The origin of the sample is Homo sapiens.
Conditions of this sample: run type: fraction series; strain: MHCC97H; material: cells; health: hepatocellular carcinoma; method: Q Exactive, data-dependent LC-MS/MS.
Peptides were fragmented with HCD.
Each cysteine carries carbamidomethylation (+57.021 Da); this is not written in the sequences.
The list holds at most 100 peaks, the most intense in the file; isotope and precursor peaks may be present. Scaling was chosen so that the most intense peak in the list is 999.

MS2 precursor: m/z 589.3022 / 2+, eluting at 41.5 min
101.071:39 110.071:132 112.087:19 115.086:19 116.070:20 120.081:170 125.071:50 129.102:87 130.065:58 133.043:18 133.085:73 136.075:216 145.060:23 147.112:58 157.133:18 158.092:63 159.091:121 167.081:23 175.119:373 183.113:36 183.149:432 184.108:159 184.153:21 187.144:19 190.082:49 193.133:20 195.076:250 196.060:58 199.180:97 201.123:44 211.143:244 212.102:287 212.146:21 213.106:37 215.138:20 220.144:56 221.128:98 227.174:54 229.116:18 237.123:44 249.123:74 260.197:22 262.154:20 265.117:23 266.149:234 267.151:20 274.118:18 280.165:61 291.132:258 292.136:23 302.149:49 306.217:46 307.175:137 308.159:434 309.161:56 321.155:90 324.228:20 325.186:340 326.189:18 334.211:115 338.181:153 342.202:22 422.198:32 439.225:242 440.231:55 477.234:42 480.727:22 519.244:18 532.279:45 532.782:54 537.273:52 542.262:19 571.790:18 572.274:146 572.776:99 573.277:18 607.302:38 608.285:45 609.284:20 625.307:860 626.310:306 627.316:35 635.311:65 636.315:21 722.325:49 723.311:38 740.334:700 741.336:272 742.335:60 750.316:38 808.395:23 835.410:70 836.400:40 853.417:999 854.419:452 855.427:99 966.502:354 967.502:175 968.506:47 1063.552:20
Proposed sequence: NPLLDWTYR 0.99
Formula: C55H80N14O15
Calculated monoisotopic mass: 1176.5928 Da
Explained intensity: 77%
Bonds covered: 8 of 8
From protein: FAD synthase (FLAD1, Q8NFF5)
Residues: 515-523
Species: Homo sapiens
Assigned peaks:
| m/z | ion |
|---|---|
| 175.12 | y1 |
| 338.18 | y2 |
| 439.23 | y3 |
| 625.31 | y4 |
| 740.33 | y5 |
| 853.42 | y6 |
| 966.50 | y7 |
| 1063.55 | y8 |
| 532.28 | y8++ |
| 212.10 | b2 |
| 325.19 | b3 |
| 158.09 | y1-NH3 |
| 321.16 | y2-NH3 |
| 422.20 | y3-NH3 |
| 607.30 | y4-H2O |
| 608.29 | y4-NH3 |
| 722.33 | y5-H2O |
| 723.31 | y5-NH3 |
| 835.41 | y6-H2O |
| 195.08 | b2-NH3 |
| 307.18 | b3-H2O |
| 308.16 | b3-NH3 |
| 184.11 | a2 |
| 183.15 | int. PL-CO |
| 199.18 | int. LL-CO |
| 201.12 | int. LD-CO |
| 211.14 | int. PL |
| 227.17 | int. LL |
| 229.12 | int. LD |
| 237.12 | int. TY-CO |
| 265.12 | int. TY |
| 324.23 | int. PLL |
| 342.20 | int. LLD |
| 112.09 | imm R-NH3 |
| 136.08 | imm Y |
| 159.09 | imm W |
| 184.15 | int. PL-CO 13C |
| 212.15 | int. PL 13C |
| 213.11 | b2 13C |
| 309.16 | b3-NH3 13C |
| 326.19 | b3 13C |
| 440.23 | y3 13C |
| 532.78 | y8++ 13C |
| 609.28 | y4-NH3 13C |
| 626.31 | y4 13C |
| 627.32 | y4 13C2 |
| 741.34 | y5 13C |
| 742.34 | y5 13C2 |
| 854.42 | y6 13C |
| 855.43 | y6 13C2 |
| 967.50 | y7 13C |
| 968.51 | y7 13C2 |